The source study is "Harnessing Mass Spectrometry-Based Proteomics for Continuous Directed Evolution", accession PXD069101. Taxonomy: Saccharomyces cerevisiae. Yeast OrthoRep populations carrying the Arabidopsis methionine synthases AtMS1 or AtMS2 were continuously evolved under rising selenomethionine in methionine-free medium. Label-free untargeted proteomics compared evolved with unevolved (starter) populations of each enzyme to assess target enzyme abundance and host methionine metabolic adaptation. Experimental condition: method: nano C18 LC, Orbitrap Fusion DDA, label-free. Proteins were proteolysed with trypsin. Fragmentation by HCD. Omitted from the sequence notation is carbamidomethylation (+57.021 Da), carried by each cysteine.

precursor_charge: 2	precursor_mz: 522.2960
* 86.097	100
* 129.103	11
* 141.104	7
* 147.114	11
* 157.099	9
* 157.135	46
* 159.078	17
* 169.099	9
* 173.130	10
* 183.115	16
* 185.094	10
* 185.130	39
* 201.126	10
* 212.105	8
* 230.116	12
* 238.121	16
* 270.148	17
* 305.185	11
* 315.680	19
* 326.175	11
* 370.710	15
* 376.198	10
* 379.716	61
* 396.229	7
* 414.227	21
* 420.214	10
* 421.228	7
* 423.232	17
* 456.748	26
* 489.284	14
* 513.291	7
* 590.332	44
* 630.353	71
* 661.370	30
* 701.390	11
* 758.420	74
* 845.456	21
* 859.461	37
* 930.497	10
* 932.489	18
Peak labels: 86.097 -> immonium L/I, 129.103 -> y1-H2O, 141.104 -> int AP-CO, 147.114 -> y1, 157.135 -> a2, 159.078 -> int TG, 169.099 -> int AP, 185.130 -> b2, 212.105 -> int ATG-H2O, 230.116 -> int ATG, 305.185 -> y3, 315.680 -> y6++, 326.175 -> int PLD, 396.229 -> b5-H2O, 420.214 -> y4, 421.228 -> y9-H2O++, 456.748 -> y10-H2O++, 513.291 -> p-H2O++, 630.353 -> y6, 701.390 -> y7, 758.420 -> y8, 859.461 -> y9, 930.497 -> y10
Candidates:
1. LATGAPLDASK 99%
Modifications: none | Monoisotopic mass: 1042.5659 Da | Error: +11.1 ppm | Matched intensity: 62% | Backbone bonds with an ion: 8 of 10 | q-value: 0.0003 | Measured neutral mass: 1042.577 Da